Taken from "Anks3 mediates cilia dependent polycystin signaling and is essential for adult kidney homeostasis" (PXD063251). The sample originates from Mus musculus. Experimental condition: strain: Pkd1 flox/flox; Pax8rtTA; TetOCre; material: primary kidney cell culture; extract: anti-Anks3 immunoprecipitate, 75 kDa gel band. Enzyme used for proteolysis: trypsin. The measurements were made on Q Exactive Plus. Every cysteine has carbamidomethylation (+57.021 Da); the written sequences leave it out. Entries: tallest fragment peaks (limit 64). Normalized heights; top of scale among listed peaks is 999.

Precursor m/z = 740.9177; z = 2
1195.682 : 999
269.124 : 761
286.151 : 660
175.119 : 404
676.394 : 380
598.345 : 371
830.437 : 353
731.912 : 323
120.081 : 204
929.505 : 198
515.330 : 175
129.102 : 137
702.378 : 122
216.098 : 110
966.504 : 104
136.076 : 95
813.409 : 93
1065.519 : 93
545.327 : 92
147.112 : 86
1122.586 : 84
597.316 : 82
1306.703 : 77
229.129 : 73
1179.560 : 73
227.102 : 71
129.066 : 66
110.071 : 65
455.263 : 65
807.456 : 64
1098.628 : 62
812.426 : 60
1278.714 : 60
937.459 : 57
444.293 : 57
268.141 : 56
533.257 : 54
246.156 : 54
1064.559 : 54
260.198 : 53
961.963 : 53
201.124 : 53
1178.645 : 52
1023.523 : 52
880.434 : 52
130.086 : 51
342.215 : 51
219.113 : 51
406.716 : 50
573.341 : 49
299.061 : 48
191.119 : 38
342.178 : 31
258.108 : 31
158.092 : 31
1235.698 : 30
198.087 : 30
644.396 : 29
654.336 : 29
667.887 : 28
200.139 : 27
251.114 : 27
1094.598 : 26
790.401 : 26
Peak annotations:
175.119,y1 +R
246.156,y2 +A
515.330,y5 +GVI
1098.628,y10
1195.682,y11 +P
598.345,y11++
676.394,y12++ +R
286.151,b2 +ER
966.504,b8
1023.523,b9 +G
1122.586,b10 +V
1306.703,b12 +IA
158.092,y1-NH3
229.129,y2-NH3
342.215,y3-NH3
1178.645,y11-NH3
667.887,y12-NH3++
268.141,b2-H2O
269.124,b2-NH3
1094.598,a10
1278.714,a12
731.912,prec-H2O++
227.102,PE internal
342.178,PPF internal
455.263,PPFI internal
120.081,F immonium
First choice: ERPPFIPEGVIAR
Assignment confidence: high
Next best: none in contention
Modified residues: none
Chemical formula: C68H109N19O18
Mass error: +0.7 ppm
Share of listed intensity explained: 66%
Bond coverage: 8 of 12
Protein match: GTP-binding protein 4 (Gtpbp4, Q99ME9)
Taxon: Mus musculus
Order not shown by the fragments: P4-E8
Probably co-isolated: FAGAHLGPEGQNLVQEEVVAR (3+, m/z 741.05): b2 219.113, y4 444.293, b6 597.316, b7 654.336, y6 702.378, y7 830.437, b9 880.434, y8 929.505, b12 1179.560